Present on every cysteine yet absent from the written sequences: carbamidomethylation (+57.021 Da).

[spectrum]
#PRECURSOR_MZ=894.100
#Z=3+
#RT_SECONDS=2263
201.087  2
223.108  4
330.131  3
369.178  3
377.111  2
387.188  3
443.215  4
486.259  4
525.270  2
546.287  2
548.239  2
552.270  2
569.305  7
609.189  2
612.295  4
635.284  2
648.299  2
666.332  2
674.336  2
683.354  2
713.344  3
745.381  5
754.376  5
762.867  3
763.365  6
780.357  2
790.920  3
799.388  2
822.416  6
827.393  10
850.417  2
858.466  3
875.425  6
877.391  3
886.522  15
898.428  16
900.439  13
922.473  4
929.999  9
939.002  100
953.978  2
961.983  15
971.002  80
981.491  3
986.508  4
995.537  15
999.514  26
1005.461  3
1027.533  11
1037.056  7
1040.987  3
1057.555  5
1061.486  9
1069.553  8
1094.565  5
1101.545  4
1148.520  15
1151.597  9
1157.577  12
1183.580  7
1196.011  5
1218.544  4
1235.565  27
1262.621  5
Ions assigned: a2 = 223.11, internal NDM[Oxidation] = 377.11, y10-H2O++ = 569.31, b5-H2O = 609.19, y14++ = 822.42, y7 = 886.52, y16++ = 922.47, y17-CH4SO++ = 939.00, y17-H2O++ = 961.98, y17++ = 971.00, y18-CH4SO++ = 995.54, y18++ = 1027.53
Call: SYNDM[Oxidation]LPSILNNM[Oxidation]GPDSLNQLRR
Probability: 60%
Close rivals: another sequence or form (40%)

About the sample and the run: This one is from Polytomella sp. SAG 198.80. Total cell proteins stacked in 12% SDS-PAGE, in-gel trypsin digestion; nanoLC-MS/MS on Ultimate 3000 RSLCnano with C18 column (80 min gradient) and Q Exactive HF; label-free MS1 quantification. The sample: strain: SAG 198.80; material: cells; medium: HBP medium with butyrate (1 gC/L); time: exponential growth phase. Peptides were generated by digestion with trypsin. Instrument for these spectra: Q Exactive HF.